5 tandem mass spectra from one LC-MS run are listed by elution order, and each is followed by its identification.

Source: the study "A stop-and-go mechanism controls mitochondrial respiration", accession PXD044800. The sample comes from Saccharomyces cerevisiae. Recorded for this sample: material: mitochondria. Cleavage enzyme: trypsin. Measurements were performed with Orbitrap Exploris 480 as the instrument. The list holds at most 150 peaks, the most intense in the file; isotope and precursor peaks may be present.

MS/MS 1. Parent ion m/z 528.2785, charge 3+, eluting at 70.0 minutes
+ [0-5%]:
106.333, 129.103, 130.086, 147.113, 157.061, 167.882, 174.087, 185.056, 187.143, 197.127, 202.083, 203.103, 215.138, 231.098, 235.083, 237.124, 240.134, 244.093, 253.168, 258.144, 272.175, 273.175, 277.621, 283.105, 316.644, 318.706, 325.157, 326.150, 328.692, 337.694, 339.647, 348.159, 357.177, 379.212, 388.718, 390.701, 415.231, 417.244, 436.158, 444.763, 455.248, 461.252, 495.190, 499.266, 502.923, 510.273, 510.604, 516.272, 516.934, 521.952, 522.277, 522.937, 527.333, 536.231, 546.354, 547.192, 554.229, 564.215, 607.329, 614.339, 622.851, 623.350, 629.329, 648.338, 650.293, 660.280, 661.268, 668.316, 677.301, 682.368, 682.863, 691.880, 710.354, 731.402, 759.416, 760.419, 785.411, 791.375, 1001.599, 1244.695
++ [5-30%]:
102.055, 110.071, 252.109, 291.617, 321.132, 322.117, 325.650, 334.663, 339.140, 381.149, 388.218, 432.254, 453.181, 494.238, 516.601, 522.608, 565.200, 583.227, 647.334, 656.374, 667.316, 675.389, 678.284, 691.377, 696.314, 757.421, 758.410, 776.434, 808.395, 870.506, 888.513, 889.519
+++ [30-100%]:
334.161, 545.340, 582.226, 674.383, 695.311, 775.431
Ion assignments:
147.113 → y(1) +K
432.254 → y(3) +RE
545.340 → y(4) +I
273.175 → y(4)++
674.383 → y(5) +E
337.694 → y(5)++
775.431 → y(6) +T
388.218 → y(6)++
888.513 → y(7) +L
444.763 → y(7)++
1001.599 → y(8) +L
1244.695 → y(10) +NE
622.851 → y(10)++
691.377 → y(11)++ +H
461.252 → y(11)+++
499.266 → y(12)+++ +N
202.083 → b(2) +SN
339.140 → b(3) +H
453.181 → b(4) +N
582.226 → b(5) +E
291.617 → b(5)++
695.311 → b(6) +L
348.159 → b(6)++
808.395 → b(7) +L
129.103 → y(1)-H2O
130.086 → y(1)-NH3
258.144 → y(2)-H2O
415.231 → y(3)-NH3
527.333 → y(4)-H2O
656.374 → y(5)-H2O
328.692 → y(5)-H2O++
757.421 → y(6)-H2O
758.410 → y(6)-NH3
379.212 → y(6)-H2O++
870.506 → y(7)-H2O
614.339 → y(10)-NH3++
682.368 → y(11)-H2O++
185.056 → b(2)-NH3
321.132 → b(3)-H2O
322.117 → b(3)-NH3
436.158 → b(4)-NH3
564.215 → b(5)-H2O
565.200 → b(5)-NH3
283.105 → b(5)-NH3++
677.301 → b(6)-H2O
678.284 → b(6)-NH3
339.647 → b(6)-NH3++
791.375 → b(7)-NH3
710.354 → b(12)-NH3++
174.087 → a(2)
554.229 → a(5)
667.316 → a(6)
522.277 → parent-H2O+++
522.608 → parent-NH3+++
187.143 → internal LT-CO
197.127 → internal LT-H2O
203.103 → internal TE-CO
215.138 → internal LT
231.098 → internal TE
244.093 → internal NE
252.109 → internal NH
357.177 → internal NEL
381.149 → internal HNE
494.238 → internal HNEL
102.055 → immonium E
110.071 → immonium H
388.718 → y(6)++ isotope
583.227 → b(5) isotope
623.350 → y(10)++ isotope
668.316 → a(6) isotope
675.389 → y(5) isotope
691.880 → y(11)++ isotope
696.314 → b(6) isotope
759.416 → y(6)-NH3 isotope
776.434 → y(6) isotope
889.519 → y(7) isotope
First choice: SNHNELLTEIREK, 99%
Precursor mass error: +1.6 ppm; From protein: ATP synthase subunit alpha, mitochondrial (ATP1, P07251)

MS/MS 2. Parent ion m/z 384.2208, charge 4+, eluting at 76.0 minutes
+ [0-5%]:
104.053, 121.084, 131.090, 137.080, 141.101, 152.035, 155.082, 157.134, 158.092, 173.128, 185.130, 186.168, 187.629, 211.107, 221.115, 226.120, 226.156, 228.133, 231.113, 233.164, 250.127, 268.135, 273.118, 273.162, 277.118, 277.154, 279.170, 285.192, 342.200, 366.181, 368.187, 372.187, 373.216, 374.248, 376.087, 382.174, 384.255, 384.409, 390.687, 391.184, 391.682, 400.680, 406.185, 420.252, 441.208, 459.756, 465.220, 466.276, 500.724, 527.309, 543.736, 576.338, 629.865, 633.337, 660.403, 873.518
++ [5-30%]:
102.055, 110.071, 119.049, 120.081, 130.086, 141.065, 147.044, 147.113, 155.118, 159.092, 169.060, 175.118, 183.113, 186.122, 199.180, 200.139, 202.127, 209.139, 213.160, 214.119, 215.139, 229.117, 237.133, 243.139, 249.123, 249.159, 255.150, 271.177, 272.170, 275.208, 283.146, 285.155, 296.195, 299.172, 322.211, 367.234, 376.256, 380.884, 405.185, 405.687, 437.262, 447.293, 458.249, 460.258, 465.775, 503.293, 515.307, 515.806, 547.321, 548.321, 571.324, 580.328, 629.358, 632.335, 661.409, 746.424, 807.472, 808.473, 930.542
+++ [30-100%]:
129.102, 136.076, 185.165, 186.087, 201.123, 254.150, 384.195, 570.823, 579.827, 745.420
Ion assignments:
175.118 → y(1) +R
374.248 → y(3) +AK
187.629 → y(3)++
503.293 → y(4) +E
632.335 → y(5) +E
745.420 → y(6) +I
373.216 → y(6)++
873.518 → y(7) +K
437.262 → y(7)++
930.542 → y(8) +G
465.775 → y(8)++
515.307 → y(9)++ +V
579.827 → y(10)++ +E
629.358 → y(11)++ +V
277.154 → b(2) +YL
158.092 → y(1)-NH3
570.823 → y(10)-H2O++
249.159 → a(2)
285.192 → internal VGK
342.200 → internal LVE
102.055 → immonium E
136.076 → immonium Y
137.080 → immonium Y isotope
466.276 → y(8)++ isotope
515.806 → y(9)++ isotope
571.324 → y(10)-H2O++ isotope
580.328 → y(10)++ isotope
629.865 → y(11)++ isotope
633.337 → y(5) isotope
746.424 → y(6) isotope
First choice: YLVEVGKIEEAKR, 99%
Precursor mass error: -1.4 ppm

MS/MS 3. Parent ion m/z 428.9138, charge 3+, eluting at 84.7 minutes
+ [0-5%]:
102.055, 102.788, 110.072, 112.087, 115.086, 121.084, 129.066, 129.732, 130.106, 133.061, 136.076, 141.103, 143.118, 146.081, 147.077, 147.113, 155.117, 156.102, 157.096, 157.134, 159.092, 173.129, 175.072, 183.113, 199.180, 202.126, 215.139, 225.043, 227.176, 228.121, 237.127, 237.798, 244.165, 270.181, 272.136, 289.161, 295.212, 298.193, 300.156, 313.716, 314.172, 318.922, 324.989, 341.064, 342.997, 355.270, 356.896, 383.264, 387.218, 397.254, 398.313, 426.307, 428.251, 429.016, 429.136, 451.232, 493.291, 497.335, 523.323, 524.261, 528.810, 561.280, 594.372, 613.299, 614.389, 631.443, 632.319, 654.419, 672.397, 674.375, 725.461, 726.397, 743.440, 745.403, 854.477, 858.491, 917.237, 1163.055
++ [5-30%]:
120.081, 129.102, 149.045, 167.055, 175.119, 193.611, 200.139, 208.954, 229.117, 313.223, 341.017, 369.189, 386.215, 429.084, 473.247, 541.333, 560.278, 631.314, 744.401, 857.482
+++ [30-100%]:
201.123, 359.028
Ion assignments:
175.119 → y(1) +R
289.161 → y(2) +N
386.215 → y(3) +P
193.611 → y(3)++
473.247 → y(4) +S
237.127 → y(4)++
560.278 → y(5) +S
631.314 → y(6) +A
744.401 → y(7) +L
857.482 → y(8) +I
493.291 → y(9)++ +K
528.810 → y(10)++ +A
229.117 → b(2) +DI
300.156 → b(3) +A
541.333 → b(5) +KI
654.419 → b(6) +L
725.461 → b(7) +A
272.136 → y(2)-NH3
369.189 → y(3)-NH3
228.121 → y(4)-H2O++
613.299 → y(6)-H2O
726.397 → y(7)-H2O
523.323 → b(5)-H2O
201.123 → a(2)
147.077 → internal SS-CO
175.072 → internal SS
199.180 → internal IL-CO
200.139 → internal AK
227.176 → internal IL
313.223 → internal IAK
355.270 → internal KIL
426.307 → internal IAKI
112.087 → immonium R-NH3
202.126 → a(2) isotope
387.218 → y(3) isotope
561.280 → y(5) isotope
632.319 → y(6) isotope
745.403 → y(7) isotope
858.491 → y(8) isotope
First choice: DIAKILASSPNR, 99%
Precursor mass error: -0.1 ppm; From protein: Prohibitin-2 (PHB2, P50085)

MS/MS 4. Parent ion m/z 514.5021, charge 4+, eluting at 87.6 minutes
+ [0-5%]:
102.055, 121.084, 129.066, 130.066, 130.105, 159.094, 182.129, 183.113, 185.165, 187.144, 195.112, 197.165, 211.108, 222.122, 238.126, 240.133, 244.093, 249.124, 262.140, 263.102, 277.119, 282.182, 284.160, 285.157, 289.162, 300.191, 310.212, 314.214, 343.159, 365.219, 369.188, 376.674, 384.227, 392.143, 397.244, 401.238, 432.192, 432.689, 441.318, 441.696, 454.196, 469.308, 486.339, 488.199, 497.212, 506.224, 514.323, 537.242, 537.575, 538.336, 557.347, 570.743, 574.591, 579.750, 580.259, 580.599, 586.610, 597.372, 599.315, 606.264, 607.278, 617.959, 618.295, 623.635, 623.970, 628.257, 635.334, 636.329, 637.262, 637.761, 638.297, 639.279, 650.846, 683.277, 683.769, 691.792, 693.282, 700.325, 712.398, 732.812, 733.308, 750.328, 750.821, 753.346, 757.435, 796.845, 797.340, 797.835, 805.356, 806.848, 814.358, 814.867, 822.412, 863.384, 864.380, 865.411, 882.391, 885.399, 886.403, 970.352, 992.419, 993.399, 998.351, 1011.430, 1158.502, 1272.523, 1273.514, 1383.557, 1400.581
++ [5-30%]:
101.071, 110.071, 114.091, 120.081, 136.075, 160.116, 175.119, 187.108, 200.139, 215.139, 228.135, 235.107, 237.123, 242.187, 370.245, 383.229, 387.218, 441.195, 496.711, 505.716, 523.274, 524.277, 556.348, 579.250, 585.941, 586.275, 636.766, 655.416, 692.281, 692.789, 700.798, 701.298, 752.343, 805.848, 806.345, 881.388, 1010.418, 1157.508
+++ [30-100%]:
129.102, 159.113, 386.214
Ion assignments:
175.119 → y(1) +R
289.162 → y(2) +N
386.214 → y(3) +P
523.274 → y(4) +H
262.140 → y(4)++
638.297 → y(5) +D
752.343 → y(6) +N
376.674 → y(6)++
881.388 → y(7) +E
441.195 → y(7)++
1010.418 → y(8) +E
505.716 → y(8)++
1157.508 → y(9) +F
579.250 → y(9)++
1272.523 → y(10) +D
636.766 → y(10)++
1400.581 → y(11) +Q
700.798 → y(11)++
750.328 → y(12)++ +V
814.358 → y(13)++ +Q
585.941 → y(14)+++ +K
623.635 → y(15)+++ +L
187.108 → b(2) +SV
300.191 → b(3) +L
556.348 → b(5) +KQ
655.416 → b(6) +V
369.188 → y(3)-NH3
863.384 → y(7)-H2O
432.192 → y(7)-H2O++
992.419 → y(8)-H2O
993.399 → y(8)-NH3
496.711 → y(8)-H2O++
570.743 → y(9)-NH3++
628.257 → y(10)-NH3++
1383.557 → y(11)-NH3
691.792 → y(11)-H2O++
692.281 → y(11)-NH3++
805.356 → y(13)-H2O++
805.848 → y(13)-NH3++
282.182 → b(3)-H2O
538.336 → b(5)-H2O
383.229 → b(7)-H2O++
159.113 → a(2)
200.139 → internal QV-CO
228.135 → internal QV
235.107 → internal DF-CO
242.187 → internal LK
244.093 → internal QD
249.124 → internal FE-CO
263.102 → internal DF
277.119 → internal FE
343.159 → internal VQD
370.245 → internal LKQ
392.143 → internal DFE
101.071 → immonium Q
102.055 → immonium E
110.071 → immonium H
120.081 → immonium F
121.084 → immonium F isotope
160.116 → a(2) isotope
387.218 → y(3) isotope
441.696 → y(7)++ isotope
497.212 → y(8)-H2O++ isotope
524.277 → y(4) isotope
557.347 → b(5) isotope
579.750 → y(9)++ isotope
586.275 → y(14)+++ isotope
586.610 → y(14)+++ 2nd isotope
623.970 → y(15)+++ isotope
637.262 → y(10)++ isotope
637.761 → y(10)++ 2nd isotope
692.789 → y(11)-NH3++ isotope
701.298 → y(11)++ isotope
753.346 → y(6) isotope
806.345 → y(13)-NH3++ isotope
806.848 → y(13)-NH3++ 2nd isotope
882.391 → y(7) isotope
1011.430 → y(8) isotope
1158.502 → y(9) isotope
First choice: SVLKQVQDFEENDHPNR, 99%
Precursor mass error: -1.2 ppm; From protein: Cytochrome b-c1 complex subunit 1, mitochondrial (COR1, P07256)

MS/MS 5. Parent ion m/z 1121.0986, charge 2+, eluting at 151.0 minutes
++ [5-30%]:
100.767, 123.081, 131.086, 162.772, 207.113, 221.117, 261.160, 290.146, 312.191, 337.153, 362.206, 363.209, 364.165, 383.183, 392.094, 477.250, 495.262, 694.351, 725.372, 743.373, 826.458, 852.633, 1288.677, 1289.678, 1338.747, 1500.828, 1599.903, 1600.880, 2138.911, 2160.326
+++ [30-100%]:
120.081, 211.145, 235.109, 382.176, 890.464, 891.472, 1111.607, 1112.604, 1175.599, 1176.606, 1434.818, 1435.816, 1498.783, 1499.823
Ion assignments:
694.351 → y(6)
890.464 → y(8) +PV
1175.599 → y(11) +PST
1288.677 → y(12) +L
235.109 → b(2) +SF
382.176 → b(3) +F
495.262 → b(4) +L
743.373 → b(6) +FT
1111.607 → y(11)-CH4SO
1434.818 → y(14)-CH4SO
364.165 → b(3)-H2O
477.250 → b(4)-H2O
725.372 → b(6)-H2O
207.113 → a(2)
211.145 → internal PL
261.160 → internal FL
312.191 → internal TPL
362.206 → internal LFT
120.081 → immonium F
383.183 → b(3) isotope
891.472 → y(8) isotope
1112.604 → y(11)-CH4SO isotope
1176.606 → y(11) isotope
1289.678 → y(12) isotope
1435.816 → y(14)-CH4SO isotope
First choice: SFFLFTPLLPSTPVGTIEM[+15.9949]K, 90%
Precursor mass error: +1.1 ppm; From protein: External NADH-ubiquinone oxidoreductase 2, mitochondrial (NDE2, Q07500)